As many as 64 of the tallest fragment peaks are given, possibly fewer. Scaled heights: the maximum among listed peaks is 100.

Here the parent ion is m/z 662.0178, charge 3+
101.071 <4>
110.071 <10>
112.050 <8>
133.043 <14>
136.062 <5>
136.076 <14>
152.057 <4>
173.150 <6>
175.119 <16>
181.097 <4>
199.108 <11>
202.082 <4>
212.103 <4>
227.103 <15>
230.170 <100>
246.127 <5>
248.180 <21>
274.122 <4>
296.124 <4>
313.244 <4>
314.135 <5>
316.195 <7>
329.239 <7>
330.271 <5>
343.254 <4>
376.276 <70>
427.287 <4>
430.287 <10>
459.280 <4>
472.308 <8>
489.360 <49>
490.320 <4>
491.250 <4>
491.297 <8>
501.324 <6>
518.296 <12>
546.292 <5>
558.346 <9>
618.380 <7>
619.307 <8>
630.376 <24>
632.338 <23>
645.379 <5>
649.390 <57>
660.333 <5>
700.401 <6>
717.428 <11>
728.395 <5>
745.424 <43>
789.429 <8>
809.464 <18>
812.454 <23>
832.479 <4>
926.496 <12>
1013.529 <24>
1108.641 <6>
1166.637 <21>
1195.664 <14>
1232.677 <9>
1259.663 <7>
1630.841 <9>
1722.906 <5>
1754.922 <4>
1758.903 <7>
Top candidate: IC[Carbamidomethyl]K[TMT6plex]NPESNYC[Carbamidomethyl]LK[TMT6plex] (99%)
Modified residues: carbamidomethylation on C2, a TMT 6/10/11-plex tag on K3, carbamidomethylation on C10 and a TMT 6/10/11-plex tag on K12; Molecular formula: C80[13C]8H144N20[15N]2O25S2; Calculated mass: 1983.0323 Da; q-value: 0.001; Measured neutral mass: 1983.032 Da; Order taken from the database: I1-C2, P5-E6
Annotated peaks: [(376.276, "y1"), (489.360, "y2"), (649.390, "y3"), (812.454, "y4"), (926.496, "y5"), (1013.529, "y6"), (274.122, "b2"), (316.195, "b3++"), (745.424, "b4"), (728.395, "b4-NH3"), (246.127, "a2"), (717.428, "a4"), (296.124, "int(PES-H2O)"), (314.135, "int(PES)"), (632.338, "int(C[Carbamidomethyl]K[TMT6plex]N)"), (133.043, "imm C(cam)"), (136.076, "imm Y"), (230.170, "tag ion")]

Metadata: Species: Homo sapiens. Conditions of this sample: material: esophageal biopsy; multiplexed: Barrett's esophagus, paired adjacent normal and non-Barrett's control biopsies. Peptides were generated by digestion with trypsin. The mass spectrometer was Q Exactive HF-X. Peaks come from MaxQuant's processed lists, in which most multiply charged fragments are given as 1+.